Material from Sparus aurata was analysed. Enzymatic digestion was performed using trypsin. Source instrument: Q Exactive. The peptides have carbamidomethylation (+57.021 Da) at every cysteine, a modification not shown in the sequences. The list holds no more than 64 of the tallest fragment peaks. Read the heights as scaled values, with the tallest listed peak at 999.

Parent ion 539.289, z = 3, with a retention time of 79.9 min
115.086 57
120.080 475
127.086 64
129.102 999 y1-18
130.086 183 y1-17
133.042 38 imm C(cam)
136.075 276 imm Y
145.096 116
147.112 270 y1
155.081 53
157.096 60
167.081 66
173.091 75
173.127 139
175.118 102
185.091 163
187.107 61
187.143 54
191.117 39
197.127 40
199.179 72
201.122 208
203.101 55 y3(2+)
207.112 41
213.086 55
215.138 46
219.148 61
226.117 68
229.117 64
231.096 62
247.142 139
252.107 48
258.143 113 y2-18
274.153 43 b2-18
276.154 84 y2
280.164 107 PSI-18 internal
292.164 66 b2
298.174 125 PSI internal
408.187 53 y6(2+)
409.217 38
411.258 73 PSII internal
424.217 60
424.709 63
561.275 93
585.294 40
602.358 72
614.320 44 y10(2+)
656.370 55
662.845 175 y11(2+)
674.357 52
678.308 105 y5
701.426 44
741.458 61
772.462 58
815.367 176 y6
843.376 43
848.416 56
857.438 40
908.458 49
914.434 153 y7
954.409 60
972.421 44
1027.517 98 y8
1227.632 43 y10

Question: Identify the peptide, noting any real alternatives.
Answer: KYPSIIVHCLEEK - 99%
Probably mixed in: ATEEELRAEDVSFLHNYK (4+, m/z 538.51): 173.091 = b2, 424.217 = y3, 561.275 = y4, 674.357 = y5, 908.458 = y7